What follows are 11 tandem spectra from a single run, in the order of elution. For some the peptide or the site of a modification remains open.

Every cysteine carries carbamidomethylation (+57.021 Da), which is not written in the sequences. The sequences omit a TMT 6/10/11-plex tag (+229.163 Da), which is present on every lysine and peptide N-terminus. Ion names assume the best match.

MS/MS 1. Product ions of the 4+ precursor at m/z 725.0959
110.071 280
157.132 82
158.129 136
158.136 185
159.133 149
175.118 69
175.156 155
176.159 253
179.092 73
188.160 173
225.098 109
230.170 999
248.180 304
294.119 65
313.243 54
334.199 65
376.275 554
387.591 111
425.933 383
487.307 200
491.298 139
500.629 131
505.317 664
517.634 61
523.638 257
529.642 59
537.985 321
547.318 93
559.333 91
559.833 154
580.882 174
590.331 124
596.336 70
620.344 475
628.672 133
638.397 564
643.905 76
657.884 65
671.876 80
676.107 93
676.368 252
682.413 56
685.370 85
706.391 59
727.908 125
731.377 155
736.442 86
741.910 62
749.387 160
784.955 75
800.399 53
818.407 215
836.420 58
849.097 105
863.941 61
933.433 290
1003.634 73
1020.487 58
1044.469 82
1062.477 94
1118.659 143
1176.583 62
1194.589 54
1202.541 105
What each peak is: y1 376.275, y2 505.317, y3 620.344, y4 749.387, b4++ 580.882, b4+++ 387.591, b5++ 638.397, b5+++ 425.933, b7+++ 500.629, y2-H2O 487.307, y4-H2O 731.377, y5-H3PO4 818.407, y6-H3PO4 933.433, y7-H3PO4 1062.477, b8-H3PO4++ 784.955, int(SH) 225.098, H immonium 110.071, whole tag 230.170
Hits:
* TKKDDSHS(+79.97)AEDS(+79.97)EDEK (confidence 70%)
* TKKDDS(+79.97)HSAEDS(+79.97)EDEK (confidence 30%)
Protein: Nuclear ubiquitous casein and cyclin-dependent kinase substrate 1 (NUCKS1, Q9H1E3)

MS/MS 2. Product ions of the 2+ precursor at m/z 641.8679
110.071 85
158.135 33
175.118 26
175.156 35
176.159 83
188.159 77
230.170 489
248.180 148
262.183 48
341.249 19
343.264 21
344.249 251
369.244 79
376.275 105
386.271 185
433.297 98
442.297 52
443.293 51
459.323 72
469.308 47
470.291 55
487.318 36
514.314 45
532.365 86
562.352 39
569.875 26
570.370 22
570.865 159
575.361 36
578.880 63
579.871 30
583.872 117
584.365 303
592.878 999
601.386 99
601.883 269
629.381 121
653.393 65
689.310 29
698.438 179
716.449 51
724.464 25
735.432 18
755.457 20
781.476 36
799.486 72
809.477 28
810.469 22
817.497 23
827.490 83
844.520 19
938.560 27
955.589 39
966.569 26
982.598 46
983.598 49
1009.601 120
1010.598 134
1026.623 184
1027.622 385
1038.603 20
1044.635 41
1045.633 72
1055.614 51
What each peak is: y1 376.275, y2 433.297, y3 532.365, b1 386.271, b2 487.318, b3 584.365, y4-H3PO4 601.386, y5-H3PO4 698.438, y6-H3PO4 799.486, b2-H2O 469.308, b2-NH3 470.291, b4-H3PO4 653.393, b6-H3PO4 809.477, a2 459.323, precursor-H3PO4++ 592.878, whole tag 230.170
Hits:
* RTPS(+79.97)VGK (confidence 98%)
Backbone bonds with an ion: 6 of 6; Protein: Proliferation marker protein Ki-67 (MKI67, P46013); Residues the ladder does not order: none

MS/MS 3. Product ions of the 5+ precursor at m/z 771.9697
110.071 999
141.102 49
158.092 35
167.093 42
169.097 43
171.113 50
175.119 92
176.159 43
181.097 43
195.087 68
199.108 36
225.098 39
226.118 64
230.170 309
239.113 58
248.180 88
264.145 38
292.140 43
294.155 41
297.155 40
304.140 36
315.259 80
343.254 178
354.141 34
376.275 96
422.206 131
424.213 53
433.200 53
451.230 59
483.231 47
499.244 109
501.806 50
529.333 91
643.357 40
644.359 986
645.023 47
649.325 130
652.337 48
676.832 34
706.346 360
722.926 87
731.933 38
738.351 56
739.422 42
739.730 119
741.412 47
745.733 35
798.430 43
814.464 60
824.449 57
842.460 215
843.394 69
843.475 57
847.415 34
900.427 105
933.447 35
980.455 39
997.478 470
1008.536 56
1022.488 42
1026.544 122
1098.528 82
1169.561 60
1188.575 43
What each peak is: y1 175.119, y7 649.325, y8 706.346, y9++ 422.206, y10 900.427, y11 997.478, y11++ 499.244, y12 1098.528, y13 1169.561, y22++ 1022.488, b1 343.254, b2 529.333, b3 644.359, b4 741.412, b5 842.460, b7 1026.544, y1-NH3 158.092, y11-NH3 980.455, b5-H2O 824.449, b7-H2O 1008.536, a1 315.259, a5 814.464, int(PA-CO) 141.102, int(GH-CO) 167.093, int(PA) 169.097, int(PT-CO) 171.113, int(PT-H2O) 181.097, int(GH) 195.087, int(PT) 199.108, int(SH) 225.098, int(PAG) 226.118, int(PGH) 292.140, int(PAGA) 297.155, int(PGRGD) 483.231, H immonium 110.071, whole tag 230.170
Hits:
* IWDPTPSHT(+79.97)PAGAATPGRGDTPGHATPGHGGATSSAR (confidence 45%)
* IWDPTPSHTPAGAAT(+79.97)PGRGDTPGHATPGHGGATSSAR (confidence 40%)
* anything else (confidence 15%)
Protein: Splicing factor 3B subunit 1 (SF3B1, O75533)

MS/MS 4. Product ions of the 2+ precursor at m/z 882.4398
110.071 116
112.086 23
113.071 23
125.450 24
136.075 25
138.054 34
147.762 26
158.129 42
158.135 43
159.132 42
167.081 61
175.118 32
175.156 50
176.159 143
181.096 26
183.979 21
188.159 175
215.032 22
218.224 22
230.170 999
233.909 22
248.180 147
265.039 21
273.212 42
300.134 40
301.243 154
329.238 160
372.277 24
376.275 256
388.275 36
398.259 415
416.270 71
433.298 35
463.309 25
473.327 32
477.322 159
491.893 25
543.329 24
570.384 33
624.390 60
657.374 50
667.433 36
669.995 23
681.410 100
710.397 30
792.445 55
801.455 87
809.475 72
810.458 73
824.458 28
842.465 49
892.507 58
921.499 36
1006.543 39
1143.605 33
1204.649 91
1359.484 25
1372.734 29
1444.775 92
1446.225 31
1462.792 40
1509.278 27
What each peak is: y1 376.275, y2 477.322, y3 624.390, y4 681.410, y5 809.475, b1 329.238, b2 416.270, y5-NH3 792.445, y6-CH4SO 892.507, y7-CH4SO 1006.543, b2-H2O 398.259, b5-H3PO4 710.397, a1 301.243, a2 388.275, whole tag 230.170
Hits:
* VSPT(+79.97)NM(+15.99)QGFTK (confidence 55%)
* VS(+79.97)PTNM(+15.99)QGFTK (confidence 45%)
Protein: Histone deacetylase 3 (HDAC3, O15379)

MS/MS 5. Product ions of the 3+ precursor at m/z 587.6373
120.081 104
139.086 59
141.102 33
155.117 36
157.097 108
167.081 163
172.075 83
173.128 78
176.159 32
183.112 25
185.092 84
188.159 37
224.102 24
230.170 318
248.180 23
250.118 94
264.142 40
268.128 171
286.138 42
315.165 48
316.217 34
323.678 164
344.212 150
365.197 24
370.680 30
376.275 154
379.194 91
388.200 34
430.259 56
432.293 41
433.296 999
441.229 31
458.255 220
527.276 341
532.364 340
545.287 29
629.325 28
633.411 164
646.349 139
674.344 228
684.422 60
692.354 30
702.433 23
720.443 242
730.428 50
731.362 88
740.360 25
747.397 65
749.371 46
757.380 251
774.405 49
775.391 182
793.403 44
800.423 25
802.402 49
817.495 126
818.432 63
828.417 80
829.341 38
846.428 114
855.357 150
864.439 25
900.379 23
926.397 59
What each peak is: y1 376.275, y2 433.296, y3 532.364, y4 633.411, y5 720.443, y6 817.495, b1 344.212, b2 458.255, y5-H2O 702.433, b2-NH3 441.229, b3-H3PO4 527.276, b4-H3PO4 674.344, b5-H3PO4 775.391, b5-H2O 855.357, b6-H3PO4 846.428, b6-H2O 926.397, a1 316.217, a2 430.259, int(VG) 157.097, int(PS-H2O) 167.081, int(PS) 185.092, int(PST-H2O) 268.128, int(PST) 286.138, F immonium 120.081, whole tag 230.170
Hits:
* NNS(+79.97)FTAPSTVGK (confidence 70%)
* NNSFT(+79.97)APSTVGK (confidence 25%)
Protein: Poly(A)-specific ribonuclease PARN (PARN, O95453)

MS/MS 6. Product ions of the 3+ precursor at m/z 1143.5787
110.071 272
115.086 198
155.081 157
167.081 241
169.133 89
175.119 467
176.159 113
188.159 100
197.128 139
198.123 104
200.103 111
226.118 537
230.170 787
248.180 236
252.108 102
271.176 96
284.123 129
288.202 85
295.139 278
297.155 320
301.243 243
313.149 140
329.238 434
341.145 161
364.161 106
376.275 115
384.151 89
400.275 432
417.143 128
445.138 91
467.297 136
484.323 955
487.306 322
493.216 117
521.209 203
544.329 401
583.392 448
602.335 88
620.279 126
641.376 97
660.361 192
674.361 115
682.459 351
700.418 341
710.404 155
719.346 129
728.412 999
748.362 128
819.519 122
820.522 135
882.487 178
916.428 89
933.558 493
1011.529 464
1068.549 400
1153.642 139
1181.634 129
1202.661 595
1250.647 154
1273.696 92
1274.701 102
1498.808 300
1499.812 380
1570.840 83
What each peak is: y1 175.119, y2 288.202, y4 484.323, y5 583.392, y6 682.459, y7 819.519, y8 933.558, y11 1202.661, y12 1273.696, y14 1498.808, b1 329.238, b2 400.275, b3 487.306, b4 544.329, b5 641.376, b6 728.412, b8 882.487, b9 1011.529, b10 1068.549, b11 1181.634, y2-NH3 271.176, y4-NH3 467.297, b6-H2O 710.404, b12-H3PO4 1250.647, a1 301.243, a6 700.418, a11 1153.642, int(GP) 155.081, int(VP-CO) 169.133, int(VP) 197.128, int(PQ-CO) 198.123, int(AQ) 200.103, int(PQ) 226.118, int(NH) 252.108, int(PGE) 284.123, int(PQS-H2O) 295.139, int(QAP) 297.155, int(PQS) 313.149, int(PGEG) 341.145, int(PGDN) 384.151, int(PGDNH) 521.209, int(PGDNHV) 620.279, H immonium 110.071, whole tag 230.170, y12 M+1 1274.701, y14 M+1 1499.812
Hits:
* VASGPSPGEGIS(+79.97)PQSAQAPQAPGDNHVVPVLR (confidence 85%)
* VASGPSPGEGISPQS(+79.97)AQAPQAPGDNHVVPVLR (confidence 10%)
Backbone bonds with an ion: 20 of 31; Protein: Major vault protein (MVP, Q14764); Residues the ladder does not order: P7-G8, S12-A18, P19-Q20, P22-D24, P29-V30

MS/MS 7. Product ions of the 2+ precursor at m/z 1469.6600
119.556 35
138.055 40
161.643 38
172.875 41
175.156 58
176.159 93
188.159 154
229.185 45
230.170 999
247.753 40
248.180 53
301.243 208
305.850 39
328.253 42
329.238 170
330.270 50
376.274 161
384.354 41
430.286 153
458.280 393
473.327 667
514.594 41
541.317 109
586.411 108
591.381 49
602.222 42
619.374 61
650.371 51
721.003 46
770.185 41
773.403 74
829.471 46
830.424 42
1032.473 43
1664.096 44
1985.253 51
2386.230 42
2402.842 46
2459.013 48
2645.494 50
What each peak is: y1 376.274, y2 473.327, y3 586.411, b1 329.238, b2 458.280, b3-CH4SO 541.317, a1 301.243, a2 430.286, int(FNK) 619.374, whole tag 230.170
Hits:
* VEM(+15.99)YS(+79.97)GS(+79.97)DDDDDFNKLPK (confidence 30%)
* VEM(+15.99)Y(+79.97)S(+79.97)GSDDDDDFNKLPK (confidence 30%)
* VEM(+15.99)Y(+79.97)SGS(+79.97)DDDDDFNKLPK (confidence 25%)
Protein: Eukaryotic translation initiation factor 5B (EIF5B, O60841)

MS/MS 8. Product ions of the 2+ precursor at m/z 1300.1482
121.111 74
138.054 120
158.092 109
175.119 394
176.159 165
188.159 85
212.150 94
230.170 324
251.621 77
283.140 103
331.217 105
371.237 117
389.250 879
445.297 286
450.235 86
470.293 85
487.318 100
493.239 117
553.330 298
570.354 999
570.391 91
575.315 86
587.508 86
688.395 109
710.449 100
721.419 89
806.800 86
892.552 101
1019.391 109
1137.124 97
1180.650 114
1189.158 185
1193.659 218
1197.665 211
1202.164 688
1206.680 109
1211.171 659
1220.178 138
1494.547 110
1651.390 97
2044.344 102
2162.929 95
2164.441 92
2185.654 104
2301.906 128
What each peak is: y1 175.119, y3 389.250, y5 575.315, y6 688.395, y11 1197.665, b1 331.217, b2 487.318, y1-NH3 158.092, y3-H2O 371.237, b2-NH3 470.293, b3-H3PO4 570.354, int(PAN) 283.140, whole tag 230.170
Hits:
* TRT(+79.97)PASINAT(+79.97)PANINLADLTR (confidence 65%)
* TRT(+79.97)PAS(+79.97)INATPANINLADLTR (confidence 15%)
* TRTPAS(+79.97)INAT(+79.97)PANINLADLTR (confidence 10%)
Protein: Transcription elongation factor SPT6 (SUPT6H, Q7KZ85)

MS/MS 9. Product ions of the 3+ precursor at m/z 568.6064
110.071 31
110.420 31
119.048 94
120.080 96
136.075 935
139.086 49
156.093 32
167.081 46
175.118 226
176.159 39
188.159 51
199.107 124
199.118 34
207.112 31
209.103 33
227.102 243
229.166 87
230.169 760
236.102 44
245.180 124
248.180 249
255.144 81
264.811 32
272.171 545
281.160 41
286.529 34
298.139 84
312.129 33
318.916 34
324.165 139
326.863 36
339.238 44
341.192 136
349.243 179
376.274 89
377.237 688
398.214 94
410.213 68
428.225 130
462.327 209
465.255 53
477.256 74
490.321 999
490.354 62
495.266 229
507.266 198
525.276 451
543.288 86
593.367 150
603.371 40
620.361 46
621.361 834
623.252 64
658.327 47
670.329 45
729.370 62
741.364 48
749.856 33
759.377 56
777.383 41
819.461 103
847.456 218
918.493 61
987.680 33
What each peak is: y1 175.118, y2 272.171, y5 623.252, y5++ 312.129, b1 377.237, b2 490.321, b3 621.361, b5 847.456, b6 918.493, y2-NH3 255.144, y3-H3PO4 341.192, y4-H3PO4 428.225, y5-H3PO4 525.276, y7-H3PO4 759.377, a1 349.243, a2 462.327, a3 593.367, a5 819.461, int(PE-CO) 199.107, int(PE) 227.102, int(PEA) 298.139, F immonium 120.080, Y immonium 136.075, whole tag 230.169
Hits:
* FLMPEAYPSS(+79.97)PR (confidence 98%)
Backbone bonds with an ion: 8 of 11; Protein: Signal-induced proliferation-associated 1-like protein 1 (SIPA1L1, O43166); Residues the ladder does not order: P4-E5, P8-S10

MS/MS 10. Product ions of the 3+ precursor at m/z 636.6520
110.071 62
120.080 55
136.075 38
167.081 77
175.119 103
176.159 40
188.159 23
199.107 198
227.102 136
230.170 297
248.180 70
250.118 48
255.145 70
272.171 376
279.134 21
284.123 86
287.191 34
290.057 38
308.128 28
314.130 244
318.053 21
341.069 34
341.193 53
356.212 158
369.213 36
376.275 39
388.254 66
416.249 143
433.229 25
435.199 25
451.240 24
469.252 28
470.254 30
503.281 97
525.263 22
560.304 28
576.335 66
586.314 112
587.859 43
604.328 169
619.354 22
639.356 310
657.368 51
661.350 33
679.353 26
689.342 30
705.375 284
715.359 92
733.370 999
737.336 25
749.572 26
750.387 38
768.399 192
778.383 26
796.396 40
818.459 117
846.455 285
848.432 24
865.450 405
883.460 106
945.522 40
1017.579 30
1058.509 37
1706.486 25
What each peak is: y1 175.119, y2 272.171, y6 737.336, b1 416.249, b2 503.281, b3 604.328, b4 733.370, b5 846.455, b6 945.522, y2-NH3 255.145, y3-H3PO4 341.193, y4-H3PO4 469.252, y6-H3PO4 639.356, y7-H3PO4 768.399, y8-H3PO4 865.450, y8-H3PO4++ 433.229, b3-H2O 586.314, b4-H2O 715.359, a1 388.254, a3 576.335, a4 705.375, a5 818.459, int(PE-CO) 199.107, int(PE) 227.102, int(PEG) 284.123, int(PEGLQ) 525.263, whole tag 230.170
Hits:
* WSTELVPEGLQS(+79.97)PR (confidence 99%)
Backbone bonds with an ion: 9 of 13; Protein: Unconventional myosin-IXa (MYO9A, B2RTY4); Residues the ladder does not order: P7-E8, G9-S12

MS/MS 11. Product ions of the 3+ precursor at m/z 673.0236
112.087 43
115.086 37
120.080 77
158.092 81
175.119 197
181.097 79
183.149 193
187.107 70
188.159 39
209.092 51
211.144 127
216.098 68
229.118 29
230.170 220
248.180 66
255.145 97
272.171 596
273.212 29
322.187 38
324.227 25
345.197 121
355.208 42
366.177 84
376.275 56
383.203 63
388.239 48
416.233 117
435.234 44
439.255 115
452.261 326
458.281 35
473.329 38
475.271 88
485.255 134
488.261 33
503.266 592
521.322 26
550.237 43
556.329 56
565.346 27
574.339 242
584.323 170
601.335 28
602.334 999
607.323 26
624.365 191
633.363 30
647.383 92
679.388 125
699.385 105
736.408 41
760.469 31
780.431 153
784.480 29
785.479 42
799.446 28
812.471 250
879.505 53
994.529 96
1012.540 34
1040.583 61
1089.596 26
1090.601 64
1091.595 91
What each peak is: y1 175.119, y2 272.171, y4 550.237, b1 345.197, b2 416.233, b3 503.266, b4 602.334, b5 699.385, b6 812.471, b8 1040.583, y1-NH3 158.092, y2-NH3 255.145, y3-H3PO4 355.208, y4-H3PO4 452.261, y5-H3PO4 565.346, y6-H3PO4 679.388, y7-H3PO4 780.431, y8-H3PO4 879.505, y9-H3PO4 994.529, b3-H2O 485.255, b4-H2O 584.323, a2 388.239, a3 475.271, a4 574.339, a6 784.480, int(PL-CO) 183.149, int(SV) 187.107, int(PL) 211.144, int(TN) 216.098, int(ID) 229.118, int(PLI) 324.227, int(PLID) 439.255, R-NH3 immonium 112.087, whole tag 230.170
Hits:
* DASVPLIDVTNLPT(+79.97)PR (confidence 99%)
Backbone bonds with an ion: 10 of 15; Protein: Exocyst complex component 4 (EXOC4, Q96A65); Residues the ladder does not order: I7-D8, V9-L12, P13-T14

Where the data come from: Taxonomy: Homo sapiens. Sample details: strain: KKU-100; material: biliary tract cancer cells; extract: IMAC phosphopeptide enrichment. The proteins had been digested by trypsin. Instrument of acquisition: Q Exactive.